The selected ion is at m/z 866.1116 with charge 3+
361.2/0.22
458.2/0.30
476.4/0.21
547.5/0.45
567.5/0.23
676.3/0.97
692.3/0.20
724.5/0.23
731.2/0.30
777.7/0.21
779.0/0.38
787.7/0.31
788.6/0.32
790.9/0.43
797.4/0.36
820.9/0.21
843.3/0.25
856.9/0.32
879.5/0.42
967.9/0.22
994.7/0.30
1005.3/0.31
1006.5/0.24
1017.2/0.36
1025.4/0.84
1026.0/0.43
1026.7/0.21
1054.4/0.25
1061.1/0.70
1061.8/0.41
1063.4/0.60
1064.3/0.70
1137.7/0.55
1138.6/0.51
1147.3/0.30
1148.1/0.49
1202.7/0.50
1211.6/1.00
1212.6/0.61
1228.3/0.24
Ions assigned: y3 +GER (361.2), y4 +D (476.4), y5 +A (547.5), y9 (1005.3), y10²⁺ +Q (567.5), y19²⁺ (1063.4), b11 (1137.7), b13²⁺ +NV (676.3), b20²⁺ (1061.1), b22²⁺ +DG (1147.3), b23²⁺ +E (1211.6), a10 (994.7), y14²⁺ or b15-H2O²⁺ (787.7), y9 isotope (1006.5)
Candidate: DGLSVPLKLVDNVLQEDN[+0.9840]VADGER
Match probability: 0.55
Competing matches: DGLSVPLKLVDNVLQ[+0.9840]EDNVADGER (0.20); DGLSVPLKLVDN[+0.9840]VLQEDNVADGER (0.10)
Protein match: Ricin B lectin domain-containing protein (M408DRAFT_328562, A0A0C2XL12)
Protein positions: 59-82
Taxon: Serendipita vermifera
Measured neutral mass: 2595.313 Da

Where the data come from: The sample is from Serendipita vermifera MAFF 305830. Recorded for this sample: method: 2D LC-MS/MS, LTQ Orbitrap. Proteins were digested with trypsin. Expect fragment mass errors of up to 0.5 m/z.